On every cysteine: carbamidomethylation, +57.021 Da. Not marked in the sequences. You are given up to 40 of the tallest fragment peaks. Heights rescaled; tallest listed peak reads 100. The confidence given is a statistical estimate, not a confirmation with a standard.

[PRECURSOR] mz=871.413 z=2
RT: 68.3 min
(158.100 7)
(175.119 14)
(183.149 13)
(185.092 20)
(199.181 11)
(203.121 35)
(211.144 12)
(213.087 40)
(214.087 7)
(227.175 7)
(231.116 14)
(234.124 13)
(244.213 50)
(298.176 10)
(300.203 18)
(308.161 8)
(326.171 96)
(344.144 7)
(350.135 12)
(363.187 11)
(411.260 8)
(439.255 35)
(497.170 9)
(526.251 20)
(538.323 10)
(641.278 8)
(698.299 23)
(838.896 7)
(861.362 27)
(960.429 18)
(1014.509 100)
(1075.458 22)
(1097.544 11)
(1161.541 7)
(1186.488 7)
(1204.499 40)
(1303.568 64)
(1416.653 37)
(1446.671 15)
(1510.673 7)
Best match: DPIIVEDVYGDYSEK (prob. 99%)
Modified residues: none
Calculated monoisotopic mass: 1740.8094 Da
Bonds covered: 11 of 14
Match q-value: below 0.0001
Protein match: Integral membrane protein (EHI_092680, B1N2N7)
Location: 175-189
Assignments: 183.149 PI-28 internal, 185.092 a2, 199.181 II-28 internal, 211.144 PI internal, 213.087 b2, 227.175 II internal, 298.176 a3, 308.161 b3-18, 326.171 b3, 344.144 VED internal, 363.187 y3, 411.260 a4, 439.255 b4, 526.251 y4, 538.323 b5, 641.278 y5, 698.299 y6, 861.362 y7, 960.429 y8, 1075.458 y9, 1186.488 y10-18, 1204.499 y10, 1303.568 y11, 1416.653 y12

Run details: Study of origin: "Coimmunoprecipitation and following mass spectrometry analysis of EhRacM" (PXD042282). The sample comes from Entamoeba histolytica HM-1:IMSS. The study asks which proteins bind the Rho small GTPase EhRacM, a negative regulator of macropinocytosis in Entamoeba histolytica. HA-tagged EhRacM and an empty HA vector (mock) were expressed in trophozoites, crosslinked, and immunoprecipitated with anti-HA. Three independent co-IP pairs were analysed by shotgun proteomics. Sample details: strain: HM-1:IMSS; material: trophozoites; genotype: empty vector (pEhEx-HA mock); treatment: DSP crosslinking; medium: BIS medium; extract: anti-HA co-immunoprecipitation eluate. Enzymatic digestion was performed using trypsin. Tandem mass spectra were obtained on Orbitrap Fusion Lumos.